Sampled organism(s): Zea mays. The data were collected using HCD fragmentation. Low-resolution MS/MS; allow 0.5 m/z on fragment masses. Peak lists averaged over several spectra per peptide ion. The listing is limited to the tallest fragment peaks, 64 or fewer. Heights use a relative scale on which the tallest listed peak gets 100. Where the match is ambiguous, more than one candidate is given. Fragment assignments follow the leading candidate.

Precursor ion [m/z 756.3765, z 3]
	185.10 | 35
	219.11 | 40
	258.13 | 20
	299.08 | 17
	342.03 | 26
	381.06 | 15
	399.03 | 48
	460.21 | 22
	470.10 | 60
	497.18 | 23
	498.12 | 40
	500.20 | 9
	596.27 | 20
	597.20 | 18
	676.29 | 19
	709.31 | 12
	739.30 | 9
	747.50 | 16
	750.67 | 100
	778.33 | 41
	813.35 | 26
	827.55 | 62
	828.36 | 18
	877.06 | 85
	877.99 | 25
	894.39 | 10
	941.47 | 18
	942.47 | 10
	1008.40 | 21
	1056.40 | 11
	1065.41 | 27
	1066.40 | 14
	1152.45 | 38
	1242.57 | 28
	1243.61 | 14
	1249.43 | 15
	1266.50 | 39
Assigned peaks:
460.21  y4
676.29  y6 +TD
813.35  y7 +H
941.47  y8 +K
1056.40  y9 +D
1242.57  y11 +DA
827.55  y15(2+)
877.06  y16(2+) +V
342.03  b3-17
399.03  b4-17
497.18  b5-18
498.12  b5-17
596.27  b6-18
709.31  b7-18
894.39  b9-18
258.13  y2-18 or b5(2+)
750.67  p-18(3+)
942.47  y8 iso1
1243.61  y11 iso1
What it could be:
1. QDDGVVIANIDADKHTDLAEK - 90%
PTMs: none; Molecular formula: C95H155N27O37; Theoretical neutral mass: 2266.1077 Da; Intensity explained: 57%; Bonds covered: 8 of 20; Residues whose order the peaks leave open: Q1-V5, I7-I10, D11-A12, T16-D17, L18-K21